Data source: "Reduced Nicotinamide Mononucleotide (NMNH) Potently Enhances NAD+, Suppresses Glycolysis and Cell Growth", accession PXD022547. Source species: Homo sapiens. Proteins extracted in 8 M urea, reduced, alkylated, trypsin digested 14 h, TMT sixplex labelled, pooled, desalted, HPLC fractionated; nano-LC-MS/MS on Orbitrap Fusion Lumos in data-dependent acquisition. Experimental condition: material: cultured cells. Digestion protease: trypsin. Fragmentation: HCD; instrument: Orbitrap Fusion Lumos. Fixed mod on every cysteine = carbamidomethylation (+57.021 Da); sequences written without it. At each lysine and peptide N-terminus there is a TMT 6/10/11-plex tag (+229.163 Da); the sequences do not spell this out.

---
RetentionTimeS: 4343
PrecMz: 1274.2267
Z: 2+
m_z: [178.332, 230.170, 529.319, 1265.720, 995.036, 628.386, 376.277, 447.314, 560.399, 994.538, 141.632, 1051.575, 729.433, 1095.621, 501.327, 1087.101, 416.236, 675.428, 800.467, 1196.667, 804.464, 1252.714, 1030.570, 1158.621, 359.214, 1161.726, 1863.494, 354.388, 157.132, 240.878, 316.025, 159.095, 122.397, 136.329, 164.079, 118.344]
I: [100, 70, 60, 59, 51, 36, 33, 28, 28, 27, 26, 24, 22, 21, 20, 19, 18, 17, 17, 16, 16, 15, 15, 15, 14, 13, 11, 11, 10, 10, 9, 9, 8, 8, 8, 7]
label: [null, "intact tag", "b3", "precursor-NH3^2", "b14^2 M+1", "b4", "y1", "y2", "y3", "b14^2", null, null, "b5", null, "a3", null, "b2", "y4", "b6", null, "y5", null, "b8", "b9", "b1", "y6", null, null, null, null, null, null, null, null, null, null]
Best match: EGIVTATEQEVKEDIAK
Estimated probability: 0.99
Modified residues: only the fixed ones | Chemical formula: C103[13C]12H194N23[15N]3O37 | Precursor mass error: -0.9 ppm | Cleavages seen: 14 of 16 | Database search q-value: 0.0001 | Organism: Homo sapiens | Measured neutral mass: 2546.439 Da | Order taken from the database: T7-E8, E10-V11